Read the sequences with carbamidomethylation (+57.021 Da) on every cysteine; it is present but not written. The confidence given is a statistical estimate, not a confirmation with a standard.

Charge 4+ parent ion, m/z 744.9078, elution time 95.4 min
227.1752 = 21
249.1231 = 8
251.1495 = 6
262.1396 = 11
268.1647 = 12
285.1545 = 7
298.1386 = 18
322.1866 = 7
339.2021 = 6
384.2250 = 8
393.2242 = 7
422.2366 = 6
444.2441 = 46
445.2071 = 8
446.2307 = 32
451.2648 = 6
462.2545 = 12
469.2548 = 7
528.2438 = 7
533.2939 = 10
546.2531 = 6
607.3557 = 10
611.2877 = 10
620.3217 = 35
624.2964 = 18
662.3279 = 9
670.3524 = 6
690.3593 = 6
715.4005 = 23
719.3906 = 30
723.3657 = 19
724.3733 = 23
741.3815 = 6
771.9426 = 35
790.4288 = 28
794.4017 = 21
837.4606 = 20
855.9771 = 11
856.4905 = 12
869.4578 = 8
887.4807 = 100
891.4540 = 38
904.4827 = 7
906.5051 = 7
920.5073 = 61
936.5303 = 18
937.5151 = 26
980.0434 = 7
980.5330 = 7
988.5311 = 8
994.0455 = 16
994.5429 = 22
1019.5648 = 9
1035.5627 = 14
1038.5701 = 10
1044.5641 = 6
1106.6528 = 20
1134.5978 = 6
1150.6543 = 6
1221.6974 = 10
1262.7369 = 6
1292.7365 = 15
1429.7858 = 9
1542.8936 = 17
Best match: unidentified
Neutral mass: 2975.602 Da

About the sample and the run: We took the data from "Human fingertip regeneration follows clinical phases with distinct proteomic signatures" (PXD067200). The sample material stems from Homo sapiens. Sample conditions: material: wound fluid; clinical group: fingertip amputation wound; treatment: silicone finger cap. Digest: trypsin. The mass spectrometer used for acquisition was Q Exactive HF.